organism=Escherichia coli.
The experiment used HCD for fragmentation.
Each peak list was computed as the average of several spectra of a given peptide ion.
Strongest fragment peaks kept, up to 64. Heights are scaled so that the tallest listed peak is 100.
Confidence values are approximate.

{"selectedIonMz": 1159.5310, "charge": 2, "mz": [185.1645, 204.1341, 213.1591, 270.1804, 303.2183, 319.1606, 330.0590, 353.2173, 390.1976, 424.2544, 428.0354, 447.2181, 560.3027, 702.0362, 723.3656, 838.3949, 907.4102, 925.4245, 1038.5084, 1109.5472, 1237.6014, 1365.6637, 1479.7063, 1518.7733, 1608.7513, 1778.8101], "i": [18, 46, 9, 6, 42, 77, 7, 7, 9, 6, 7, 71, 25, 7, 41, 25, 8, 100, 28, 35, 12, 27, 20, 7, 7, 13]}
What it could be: {"VIGTAT(+79.97)SENGAQAISDYLGAN(+0.98)GK": "uncertain, 45%", "VIGTATS(+79.97)ENGAQAISDYLGAN(+0.98)GK": "uncertain, 40%", "VIGT(+79.97)ATSENGAQAISDYLGAN(+0.98)GK": "outside chance, 15%"}
Same sequence; the site is what is uncertain.
Source protein: 3-oxoacyl-[acyl-carrier-protein] reductase FabG (fabG, P0AEK2)
Taxon: Escherichia coli
Fragment annotation (best match):
185.1645  a2
204.1341  y2
213.1591  b2
270.1804  b3
319.1606  y3
353.2173  b4-H2O
390.1976  y4
424.2544  b5-H2O
447.2181  y5
560.3027  y6
723.3656  y7
838.3949  y8
907.4102  y9-H2O
925.4245  y9
1038.5084  y10
1109.5472  y11
1237.6014  y12
1365.6637  y14
1479.7063  y15
1608.7513  y16
1778.8101  y18-H3PO4